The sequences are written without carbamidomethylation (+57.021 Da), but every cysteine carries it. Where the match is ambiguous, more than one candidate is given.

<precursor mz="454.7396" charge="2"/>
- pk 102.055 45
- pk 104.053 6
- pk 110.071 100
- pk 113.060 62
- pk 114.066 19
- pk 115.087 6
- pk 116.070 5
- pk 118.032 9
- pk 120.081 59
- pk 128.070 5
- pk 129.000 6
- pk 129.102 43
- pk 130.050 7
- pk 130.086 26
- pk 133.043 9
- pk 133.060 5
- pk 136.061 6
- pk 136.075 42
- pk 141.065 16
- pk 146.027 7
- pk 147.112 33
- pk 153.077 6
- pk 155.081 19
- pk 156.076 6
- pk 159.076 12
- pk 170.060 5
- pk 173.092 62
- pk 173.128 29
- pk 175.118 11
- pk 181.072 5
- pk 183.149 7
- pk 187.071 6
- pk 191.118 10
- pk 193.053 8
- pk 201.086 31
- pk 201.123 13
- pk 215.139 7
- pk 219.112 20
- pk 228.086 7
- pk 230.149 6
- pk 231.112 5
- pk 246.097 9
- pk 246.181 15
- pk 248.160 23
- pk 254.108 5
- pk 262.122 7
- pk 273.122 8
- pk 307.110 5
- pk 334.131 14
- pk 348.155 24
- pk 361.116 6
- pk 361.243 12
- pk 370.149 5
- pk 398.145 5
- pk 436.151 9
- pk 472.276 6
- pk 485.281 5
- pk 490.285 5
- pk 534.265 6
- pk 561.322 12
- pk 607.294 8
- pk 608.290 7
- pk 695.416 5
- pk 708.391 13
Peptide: AEFAEITK
ID confidence: firm, 99%
Alternative assignments: none found
PTMs: none
Calculated monoisotopic mass: 907.4651 Da
Error: -0.5 ppm
Bonds covered: 6 of 7
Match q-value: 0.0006
Source protein: Albumin (Alb, P02770)
Specificity: one end was not made by the enzyme
Assigned peaks: y1 147.112; y2 248.160; y3 361.243; y4 490.285; y5 561.322; y6 708.391; b2 201.086; b3 348.155; y1-H2O 129.102; y1-NH3 130.086; y2-H2O 230.149; y4-H2O 472.276; a2 173.092; immonium E 102.055; immonium F 120.081

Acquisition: The sample analysed here came from Rattus norvegicus. Conditions of this sample: method: nanoLC-MS/MS, data-dependent acquisition, label-free. Proteolytic enzyme: trypsin.